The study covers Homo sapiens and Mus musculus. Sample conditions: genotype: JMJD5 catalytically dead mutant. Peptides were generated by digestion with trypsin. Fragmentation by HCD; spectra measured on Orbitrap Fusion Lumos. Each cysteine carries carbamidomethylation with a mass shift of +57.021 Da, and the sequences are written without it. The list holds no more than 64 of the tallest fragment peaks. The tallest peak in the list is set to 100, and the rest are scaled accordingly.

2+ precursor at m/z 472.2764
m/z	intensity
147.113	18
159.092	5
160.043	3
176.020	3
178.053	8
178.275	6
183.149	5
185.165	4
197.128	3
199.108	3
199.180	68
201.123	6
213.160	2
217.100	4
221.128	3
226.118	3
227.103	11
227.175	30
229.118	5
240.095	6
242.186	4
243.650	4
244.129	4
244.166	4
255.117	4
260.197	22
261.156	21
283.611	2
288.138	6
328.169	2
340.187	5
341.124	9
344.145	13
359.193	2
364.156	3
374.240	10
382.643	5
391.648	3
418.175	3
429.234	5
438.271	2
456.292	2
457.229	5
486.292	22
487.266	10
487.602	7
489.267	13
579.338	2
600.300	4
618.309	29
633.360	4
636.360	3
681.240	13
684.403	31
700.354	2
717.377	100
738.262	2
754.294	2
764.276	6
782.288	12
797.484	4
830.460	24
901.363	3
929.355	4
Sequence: LLVEDINK [near certain]
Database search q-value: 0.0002
Annotated peaks:
- 147.113: y1
- 185.165: internal LV-CO
- 199.180: a2
- 201.123: internal VE-CO
- 213.160: internal LV
- 227.175: b2
- 229.118: internal VE
- 244.129: y2-NH3
- 261.156: y2
- 344.145: internal VED
- 359.193: y6²⁺
- 374.240: y3
- 457.229: internal LVED
- 489.267: y4
- 600.300: y5-H2O
- 618.309: y5
- 700.354: y6-NH3
- 717.377: y6
- 830.460: y7